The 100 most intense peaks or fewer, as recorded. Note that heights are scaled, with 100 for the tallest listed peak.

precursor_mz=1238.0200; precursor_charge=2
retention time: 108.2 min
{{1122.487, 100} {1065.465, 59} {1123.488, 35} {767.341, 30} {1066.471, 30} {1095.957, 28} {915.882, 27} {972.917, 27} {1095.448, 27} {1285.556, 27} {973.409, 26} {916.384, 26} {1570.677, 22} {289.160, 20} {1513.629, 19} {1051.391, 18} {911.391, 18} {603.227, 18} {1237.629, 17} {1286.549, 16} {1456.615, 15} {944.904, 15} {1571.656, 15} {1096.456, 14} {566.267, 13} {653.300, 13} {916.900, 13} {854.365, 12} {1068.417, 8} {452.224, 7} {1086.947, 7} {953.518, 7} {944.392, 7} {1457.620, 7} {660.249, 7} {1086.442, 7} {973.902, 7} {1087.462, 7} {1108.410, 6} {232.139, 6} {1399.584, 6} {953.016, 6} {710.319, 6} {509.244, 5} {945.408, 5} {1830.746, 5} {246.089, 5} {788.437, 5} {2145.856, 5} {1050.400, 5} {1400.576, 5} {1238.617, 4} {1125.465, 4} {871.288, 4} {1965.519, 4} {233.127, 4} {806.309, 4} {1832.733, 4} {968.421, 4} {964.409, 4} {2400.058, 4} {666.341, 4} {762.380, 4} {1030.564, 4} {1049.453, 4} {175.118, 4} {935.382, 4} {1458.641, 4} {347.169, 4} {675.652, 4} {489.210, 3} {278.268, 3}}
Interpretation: (+42.01)-SRNMGGPYGGGNYGPGGSGGSGGYGGR (0.99)
Modified residues: acetylation on the N-terminus; Formula: C101H147N35O37S; Calculated monoisotopic mass: 2474.0418 Da; Source protein: Heterogeneous nuclear ribonucleoproteins A2/B1 (HNRNPA2B1, P22626); Organism: Homo sapiens
Annotation: y1 = 175.118, y2 = 232.139, NM internal = 246.089, y3 = 289.160, y4 = 452.224, y5 = 509.244, y6 = 566.267, y7 = 653.300, y8 = 710.319, y9 = 767.341, y10 = 854.365, y11 = 911.391, y21²⁺ = 915.882, y21²⁺ iso1 = 916.384, y22-H2O²⁺ = 935.382, y22²⁺ = 944.392, y23-NH3²⁺ = 964.409, y12 = 968.421, y23²⁺ = 972.917, y13 = 1065.465, y13 iso1 = 1066.471, y25-H2O²⁺ = 1086.442, y25-H2O²⁺ iso1 = 1086.947, y25²⁺ = 1095.448, y25²⁺ iso1 = 1095.957, y25²⁺ iso2 = 1096.456, y14 = 1122.487, y14 iso1 = 1123.488, y15 = 1285.556, y15 iso1 = 1286.549, y16 = 1399.584, y16 iso1 = 1400.576, y17 = 1456.615, y17 iso1 = 1457.620, y18 = 1513.629, y19 = 1570.677, y21 = 1830.746

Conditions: The sample originates from Homo sapiens. Sample conditions: material: glioblastoma cell line cells. Fragmentation method: HCD.